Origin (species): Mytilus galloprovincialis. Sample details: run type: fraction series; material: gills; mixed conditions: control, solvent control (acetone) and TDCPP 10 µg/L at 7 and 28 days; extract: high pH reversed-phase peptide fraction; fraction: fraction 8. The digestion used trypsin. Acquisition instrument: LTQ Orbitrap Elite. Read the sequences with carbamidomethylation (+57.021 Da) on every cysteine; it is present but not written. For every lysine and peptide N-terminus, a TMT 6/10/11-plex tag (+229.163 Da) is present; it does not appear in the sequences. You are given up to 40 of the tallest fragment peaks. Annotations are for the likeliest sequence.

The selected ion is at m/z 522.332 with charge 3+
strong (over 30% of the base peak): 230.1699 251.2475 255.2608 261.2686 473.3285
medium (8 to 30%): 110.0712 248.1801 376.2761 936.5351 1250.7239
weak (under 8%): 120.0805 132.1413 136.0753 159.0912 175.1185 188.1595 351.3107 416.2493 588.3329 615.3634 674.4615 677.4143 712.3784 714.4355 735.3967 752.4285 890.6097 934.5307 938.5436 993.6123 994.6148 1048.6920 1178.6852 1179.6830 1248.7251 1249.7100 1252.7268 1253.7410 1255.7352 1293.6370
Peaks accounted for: 230.1699 is cleaved tag, 473.3285 is y2+, 376.2761 is y1+, 735.3967 is b4+, 588.3329 is b3+, 416.2493 is b1+, 120.0805 is imm. F, 1048.6920 is y5+, 159.0912 is imm. W
Best candidate: WTAFKPK
Match confidence: probable, 90%
Modified residues: only the fixed ones; Calculated mass: 1563.9746 Da; Matched intensity: 23%; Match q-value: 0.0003; Neutral mass: 1563.974 Da; Order taken from the database: none